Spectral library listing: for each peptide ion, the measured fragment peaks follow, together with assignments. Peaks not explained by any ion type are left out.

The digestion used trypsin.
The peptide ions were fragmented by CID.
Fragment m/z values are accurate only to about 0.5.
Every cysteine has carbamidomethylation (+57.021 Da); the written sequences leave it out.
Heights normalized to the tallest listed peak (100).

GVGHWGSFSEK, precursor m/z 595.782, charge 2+
323.29 12.9 <a4>; 351.25 12.3 <b4>
363.25 10.3 <y3>; 510.30 13.4 <y4>
511.24 6.1 <y4 13C>; 517.83 77.5 <y9^2>
636.33 9.0 <y6-H2O>; 654.28 84.8 <y6>
655.31 24.3 <y6 13C>; 681.37 5.5 <b7>
822.31 7.1 <y7-H2O>; 828.39 9.6 <b8>
840.41 100.0 <y7>; 841.41 40.3 <y7 13C>
915.52 5.2 <b9>; 1026.47 5.8 <b10-H2O>
1034.43 11.3 <y9>; 1035.41 6.8 <y9 13C>
1044.44 14.2 <b10>
ID confidence: 99%

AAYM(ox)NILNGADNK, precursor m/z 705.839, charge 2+
261.23 17.1 <y2>; 376.24 13.9 <y3>
425.26 7.5 <a4>; 453.22 7.6 <b4>
504.26 43.6 <y5>; 505.25 12.4 <y5 13C>
550.17 23.3 <b5-NH3>; 551.22 8.4 <b5-NH3 13C>
553.49 8.5 <y10^2>; 567.34 23.0 <b5>
618.32 74.3 <y6>; 714.38 14.4 <y7-NH3>
731.37 100.0 <y7>; 732.38 58.9 <y7 13C>
776.39 27.8 <b7-NH3>; 777.44 10.0 <b7-NH3 13C>
793.41 27.4 <b7>; 794.40 12.4 <b7 13C>
827.46 9.8 <y8-NH3>; 844.45 20.5 <y8>
845.47 12.5 <y8 13C>; 890.44 7.9 <b8-NH3>
907.45 14.0 <b8>; 941.51 8.2 <y9-NH3>
958.50 41.7 <y9>; 959.46 26.1 <y9 13C>
1105.56 14.9 <y10>; 1106.52 10.2 <y10 13C>
1150.57 49.2 <b11>; 1151.58 24.9 <b11 13C>
ID confidence: 99%